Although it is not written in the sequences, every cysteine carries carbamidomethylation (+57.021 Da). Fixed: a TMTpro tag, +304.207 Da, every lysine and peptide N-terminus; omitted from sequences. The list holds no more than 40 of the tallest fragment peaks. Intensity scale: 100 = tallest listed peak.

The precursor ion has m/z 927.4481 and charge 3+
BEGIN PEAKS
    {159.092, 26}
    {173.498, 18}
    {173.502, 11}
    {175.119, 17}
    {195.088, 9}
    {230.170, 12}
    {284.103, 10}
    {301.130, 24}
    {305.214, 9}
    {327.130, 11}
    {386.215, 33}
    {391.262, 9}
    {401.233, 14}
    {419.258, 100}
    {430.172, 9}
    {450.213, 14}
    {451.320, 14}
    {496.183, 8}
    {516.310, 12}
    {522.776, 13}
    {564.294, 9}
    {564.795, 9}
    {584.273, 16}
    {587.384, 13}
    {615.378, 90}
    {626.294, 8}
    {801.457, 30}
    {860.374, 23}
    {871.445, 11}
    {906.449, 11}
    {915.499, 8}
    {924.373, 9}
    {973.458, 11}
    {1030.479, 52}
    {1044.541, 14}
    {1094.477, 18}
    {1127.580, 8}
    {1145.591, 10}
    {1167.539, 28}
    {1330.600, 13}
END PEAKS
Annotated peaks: 175.119 is y1, 450.213 is y3, 924.373 is y7, 1094.477 is y9, 419.258 is b1, 516.310 is b2, 615.378 is b3, 801.457 is b4, 915.499 is b5, 1044.541 is b6, 1145.591 is b7, 386.215 is y3-CH4SO, 860.374 is y7-CH4SO, 973.458 is y8-CH4SO, 1030.479 is y9-CH4SO, 1167.539 is y10-CH4SO, 1330.600 is y11-CH4SO, 1127.580 is b7-H2O, 391.262 is a1, 587.384 is a3, 195.088 is int. HG, 301.130 is int. WN, 430.172 is int. WNE, 626.294 is int. PVWNE, 159.092 is imm(W), 305.214 is tag ion
Plausible peptides:
1. NPVWNETLQYHGITEEDM(ox)QR (0.99)
Elemental formula: C114[13C]7H183N31[15N]2O40S; Calculated monoisotopic mass: 2779.3196 Da; Precursor error: +1.0 ppm; Share of listed intensity explained: 78%; Bonds covered: 11 of 19; Protein's organism: Rattus norvegicus; Residues whose order the peaks leave open: L8-H11, G12-I13, T14-D17, M18-Q19

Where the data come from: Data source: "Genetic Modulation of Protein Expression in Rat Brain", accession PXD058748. The sample derives from Rattus norvegicus. Sample conditions: material: whole brain. Proteolysis was carried out with trypsin. The fragmentation method was HCD, and the measurements were made on Orbitrap Fusion.